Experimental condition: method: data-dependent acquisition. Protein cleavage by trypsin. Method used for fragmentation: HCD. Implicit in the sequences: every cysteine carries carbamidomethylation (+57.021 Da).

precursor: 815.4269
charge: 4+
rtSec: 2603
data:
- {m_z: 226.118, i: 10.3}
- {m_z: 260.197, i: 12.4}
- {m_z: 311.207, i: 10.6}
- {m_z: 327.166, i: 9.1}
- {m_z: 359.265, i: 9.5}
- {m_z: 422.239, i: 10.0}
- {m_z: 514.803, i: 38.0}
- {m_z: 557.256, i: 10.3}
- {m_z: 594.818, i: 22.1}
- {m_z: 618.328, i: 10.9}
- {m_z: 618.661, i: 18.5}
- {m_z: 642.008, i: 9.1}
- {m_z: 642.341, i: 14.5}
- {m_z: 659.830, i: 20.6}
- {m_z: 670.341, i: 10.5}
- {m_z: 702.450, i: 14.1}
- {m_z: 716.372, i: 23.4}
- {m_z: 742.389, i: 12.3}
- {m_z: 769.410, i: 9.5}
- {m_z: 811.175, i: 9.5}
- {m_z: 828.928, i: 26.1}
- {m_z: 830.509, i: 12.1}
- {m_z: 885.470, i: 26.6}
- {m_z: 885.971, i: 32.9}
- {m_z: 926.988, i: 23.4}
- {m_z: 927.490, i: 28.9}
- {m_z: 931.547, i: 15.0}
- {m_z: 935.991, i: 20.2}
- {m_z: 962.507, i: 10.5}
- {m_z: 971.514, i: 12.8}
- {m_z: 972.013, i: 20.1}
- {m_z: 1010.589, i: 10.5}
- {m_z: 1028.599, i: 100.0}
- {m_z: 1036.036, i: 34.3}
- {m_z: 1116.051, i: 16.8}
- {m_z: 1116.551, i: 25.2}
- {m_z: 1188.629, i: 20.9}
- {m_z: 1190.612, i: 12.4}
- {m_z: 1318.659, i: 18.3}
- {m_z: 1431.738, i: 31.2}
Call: LSLGFSHPVDHQLPAGITAECPTQTEIVLK - 99%
PTMs: only the fixed ones
Chemical formula: C145H232N38O45S
Theoretical neutral mass: 3257.6754 Da
Error: +0.9 ppm
Share of listed intensity explained: 84%
Observed mass: 3257.678 Da
Cleavage: one end was not made by the enzyme
Order taken from the database: L1-H7, P8-Q12, P14-G16, T23-I27, L29-K30
Labelled peaks: internal-PAG = 226.118 | y2 = 260.197 | internal-PTQ = 327.166 | y3 = 359.265 | y9^2 = 514.803 | internal-PTQTE = 557.256 | y10^2 = 594.818 | b12^2 = 659.830 | internal-PTQTEI = 670.341 | b13^2 = 716.372 | b7 = 742.389 | parent-17^4 = 811.175 | b16^2 = 828.928 | b17^2 = 885.470 | b17^2 isotope = 885.971 | b18-18^2 = 926.988 | b18-18^2 isotope = 927.490 | y8 = 931.547 | b18^2 = 935.991 | b19-18^2 = 962.507 | b19^2 = 971.514 | b19^2 isotope = 972.013 | y9-18 = 1010.589 | y9 = 1028.599 | b20^2 = 1036.036 | b21^2 = 1116.051 | b21^2 isotope = 1116.551 | y10 = 1188.629 | b12 = 1318.659 | b13 = 1431.738